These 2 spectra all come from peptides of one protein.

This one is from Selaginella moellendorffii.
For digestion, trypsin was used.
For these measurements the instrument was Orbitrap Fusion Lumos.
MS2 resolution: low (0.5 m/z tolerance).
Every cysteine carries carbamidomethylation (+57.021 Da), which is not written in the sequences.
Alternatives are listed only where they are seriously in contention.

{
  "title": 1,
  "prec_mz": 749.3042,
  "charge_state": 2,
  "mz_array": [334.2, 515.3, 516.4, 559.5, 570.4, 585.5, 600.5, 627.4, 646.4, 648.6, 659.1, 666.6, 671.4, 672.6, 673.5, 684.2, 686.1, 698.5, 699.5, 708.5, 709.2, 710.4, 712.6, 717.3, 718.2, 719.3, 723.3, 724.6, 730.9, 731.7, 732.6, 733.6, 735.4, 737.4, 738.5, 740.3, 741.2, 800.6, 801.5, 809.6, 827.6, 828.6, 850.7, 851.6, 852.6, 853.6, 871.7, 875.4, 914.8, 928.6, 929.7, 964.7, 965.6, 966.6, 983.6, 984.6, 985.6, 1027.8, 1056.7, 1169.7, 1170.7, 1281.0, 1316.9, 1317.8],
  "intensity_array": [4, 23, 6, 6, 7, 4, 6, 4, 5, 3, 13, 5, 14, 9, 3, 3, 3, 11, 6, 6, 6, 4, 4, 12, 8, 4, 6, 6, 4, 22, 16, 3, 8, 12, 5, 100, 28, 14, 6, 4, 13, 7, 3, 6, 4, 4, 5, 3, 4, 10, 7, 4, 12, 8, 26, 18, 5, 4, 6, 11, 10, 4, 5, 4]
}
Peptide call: YDYGAGAEGVWM(+15.99)Y (high, 99%)
Peak annotations: prec-H2O++ at 740.3, b(10) at 983.6, y(3) at 515.3, b(10) isotope at 984.6, y(6) at 800.6, y(5) at 671.4, b(8) at 827.6, b(10)-H2O at 965.6, b(11) at 1169.7, b(7) at 698.5, b(11) isotope at 1170.7, y(8) at 928.6, b(10)-H2O isotope at 966.6, y(8) isotope at 929.7, b(5) at 570.4, b(8) isotope at 828.6, y(10) at 1056.7, b(7) isotope at 699.5, y(6) isotope at 801.5, y(3) isotope at 516.4, y(7) at 871.7, b(8)-H2O at 809.6, b(6) at 627.4

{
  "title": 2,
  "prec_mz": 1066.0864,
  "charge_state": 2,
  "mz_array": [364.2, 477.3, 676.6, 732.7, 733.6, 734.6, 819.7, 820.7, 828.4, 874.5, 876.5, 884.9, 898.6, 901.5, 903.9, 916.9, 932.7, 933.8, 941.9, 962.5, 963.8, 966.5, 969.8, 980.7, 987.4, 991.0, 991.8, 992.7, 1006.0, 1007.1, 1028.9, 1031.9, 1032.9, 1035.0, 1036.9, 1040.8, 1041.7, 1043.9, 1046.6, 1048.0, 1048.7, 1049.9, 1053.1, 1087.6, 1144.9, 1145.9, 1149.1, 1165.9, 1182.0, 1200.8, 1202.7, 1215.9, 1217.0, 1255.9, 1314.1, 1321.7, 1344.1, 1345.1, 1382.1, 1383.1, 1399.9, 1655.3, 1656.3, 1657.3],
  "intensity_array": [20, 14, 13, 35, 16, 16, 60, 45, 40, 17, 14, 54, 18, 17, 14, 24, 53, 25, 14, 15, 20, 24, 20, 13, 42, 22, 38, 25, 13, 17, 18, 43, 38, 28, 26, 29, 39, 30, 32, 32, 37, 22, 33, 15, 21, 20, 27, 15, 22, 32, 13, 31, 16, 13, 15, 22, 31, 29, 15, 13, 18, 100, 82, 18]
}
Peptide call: SIYLPDVQALVISGSAAEGLK (high, 99%)
Peak annotations: y(17) at 1655.3, y(17) isotope at 1656.3, y(9) at 819.7, y(18)++ at 884.9, y(10) at 932.7, y(11) at 1031.9, y(17)++ at 828.4, y(8) at 732.7, y(14) at 1344.1, y(13) at 1215.9, y(14) isotope at 1345.1, y(10) isotope at 933.8, y(19)++ at 966.5, b(8) at 916.9, b(11)-H2O at 1182.0, y(12) at 1144.9, b(3) at 364.2, b(9)-H2O at 969.8, b(8)-H2O at 898.6, b(13) at 1399.9, y(13) isotope at 1217.0, y(8) isotope at 733.6, b(13)-H2O at 1382.1

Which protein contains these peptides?
DUF5077 domain-containing protein (SELMODRAFT_441509, D8RK59).

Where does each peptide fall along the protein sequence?
SIYLPDVQALVISGSAAEGLK (116-136), YDYGAGAEGVWMY (356-368).

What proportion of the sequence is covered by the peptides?
The peptides cover 34 of the 404 residues, i.e. 8%.